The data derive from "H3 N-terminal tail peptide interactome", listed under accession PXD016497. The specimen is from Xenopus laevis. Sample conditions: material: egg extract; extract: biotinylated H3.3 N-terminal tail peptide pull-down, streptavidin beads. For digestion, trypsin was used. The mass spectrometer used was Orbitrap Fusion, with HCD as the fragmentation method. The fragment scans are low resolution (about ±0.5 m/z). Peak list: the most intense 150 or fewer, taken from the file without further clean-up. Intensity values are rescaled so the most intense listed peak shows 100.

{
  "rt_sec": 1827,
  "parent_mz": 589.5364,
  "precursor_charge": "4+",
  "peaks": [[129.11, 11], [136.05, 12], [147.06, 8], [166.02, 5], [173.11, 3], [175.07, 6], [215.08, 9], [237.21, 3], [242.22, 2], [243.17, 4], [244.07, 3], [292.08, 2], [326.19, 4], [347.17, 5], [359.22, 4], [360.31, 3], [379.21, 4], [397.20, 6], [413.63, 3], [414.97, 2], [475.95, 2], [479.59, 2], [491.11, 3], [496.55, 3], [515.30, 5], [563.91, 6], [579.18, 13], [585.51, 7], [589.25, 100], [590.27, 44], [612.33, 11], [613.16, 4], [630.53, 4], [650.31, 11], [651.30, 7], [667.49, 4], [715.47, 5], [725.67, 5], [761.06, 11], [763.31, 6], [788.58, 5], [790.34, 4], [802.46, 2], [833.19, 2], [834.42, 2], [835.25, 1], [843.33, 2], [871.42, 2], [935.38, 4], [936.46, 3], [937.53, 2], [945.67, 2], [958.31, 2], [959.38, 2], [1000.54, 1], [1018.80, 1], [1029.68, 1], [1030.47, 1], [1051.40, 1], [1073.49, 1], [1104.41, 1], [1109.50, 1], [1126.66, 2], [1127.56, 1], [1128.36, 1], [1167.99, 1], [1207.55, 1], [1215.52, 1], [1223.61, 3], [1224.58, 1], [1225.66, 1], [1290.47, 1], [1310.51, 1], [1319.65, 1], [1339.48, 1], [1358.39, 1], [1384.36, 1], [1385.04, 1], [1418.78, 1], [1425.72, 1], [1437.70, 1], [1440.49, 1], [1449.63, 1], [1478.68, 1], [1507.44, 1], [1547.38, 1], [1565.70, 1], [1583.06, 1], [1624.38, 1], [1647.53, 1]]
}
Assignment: SSYQSIDHVDPPADQDKLPSR
Conf.: 0.99
Modified residues: none | Formula: C100H155N29O37 | Calculated monoisotopic mass: 2354.1139 Da | Precursor mass error: +1.1 ppm | Matched intensity: 17% | Bond coverage: 9 of 20 | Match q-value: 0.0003 | Observed mass: 2354.116 Da | Residues the ladder does not order: S1-Q4, S5-H8, V9-D10, D16-L18, P19-R21
Explained peaks: 136.05 is imm Y; 147.06 is a2; 359.22 is y3; 515.30 is y9^2+; 563.91 is y10^2+; 612.33 is y11^2+; 715.47 is y6; 763.31 is b7-H2O; 843.33 is y7; 945.67 is y17^2+; 958.31 is y8; 1029.68 is y9; 1109.50 is y10-NH3; 1126.66 is y10; 1127.56 is y10 isotope; 1223.61 is y11; 1224.58 is y11 isotope; 1437.70 is y13